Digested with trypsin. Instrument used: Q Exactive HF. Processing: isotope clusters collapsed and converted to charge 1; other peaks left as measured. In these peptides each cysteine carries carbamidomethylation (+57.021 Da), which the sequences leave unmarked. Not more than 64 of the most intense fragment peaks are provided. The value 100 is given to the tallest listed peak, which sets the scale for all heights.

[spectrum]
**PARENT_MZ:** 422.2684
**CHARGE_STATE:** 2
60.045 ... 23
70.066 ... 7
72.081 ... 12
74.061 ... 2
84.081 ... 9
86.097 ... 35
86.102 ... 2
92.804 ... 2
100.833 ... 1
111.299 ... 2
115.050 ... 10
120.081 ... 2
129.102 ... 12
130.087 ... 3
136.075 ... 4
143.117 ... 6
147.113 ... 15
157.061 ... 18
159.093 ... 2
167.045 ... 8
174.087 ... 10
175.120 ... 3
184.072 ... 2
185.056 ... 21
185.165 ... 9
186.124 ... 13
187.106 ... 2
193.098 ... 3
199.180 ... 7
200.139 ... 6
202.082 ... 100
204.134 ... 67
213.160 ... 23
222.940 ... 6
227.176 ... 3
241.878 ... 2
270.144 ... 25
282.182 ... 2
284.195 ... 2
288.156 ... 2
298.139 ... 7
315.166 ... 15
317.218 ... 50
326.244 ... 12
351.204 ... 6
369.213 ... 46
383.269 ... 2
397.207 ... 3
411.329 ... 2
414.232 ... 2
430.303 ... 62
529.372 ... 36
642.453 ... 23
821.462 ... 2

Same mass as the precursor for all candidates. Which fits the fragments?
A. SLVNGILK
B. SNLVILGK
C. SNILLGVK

Option: B; peptide: SNLVILGK. The matched b and y ions number 3 for A, 9 for B and 5 for C.

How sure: secure, 99%
Fragment assignments: y(1) = 147.113, y(2) = 204.134, y(3) = 317.218, y(4) = 430.303, y(5) = 529.372, y(6) = 642.453, b(2) = 202.082, b(3) = 315.166, b(4) = 414.232, y(1)-H2O = 129.102, y(1)-NH3 = 130.087, y(2)-H2O = 186.124, y(2)-NH3 = 187.106, b(2)-H2O = 184.072, b(2)-NH3 = 185.056, b(3)-NH3 = 298.139, b(4)-NH3 = 397.207, a(1) = 60.045, a(2) = 174.087, int. LV-CO = 185.165, int. IL-CO = 199.180, int. LV = 213.160, int. IL = 227.176, int. ILG = 284.195, int. LVI = 326.244, immonium V = 72.081, immonium K-NH3 = 84.081, immonium L/I = 86.097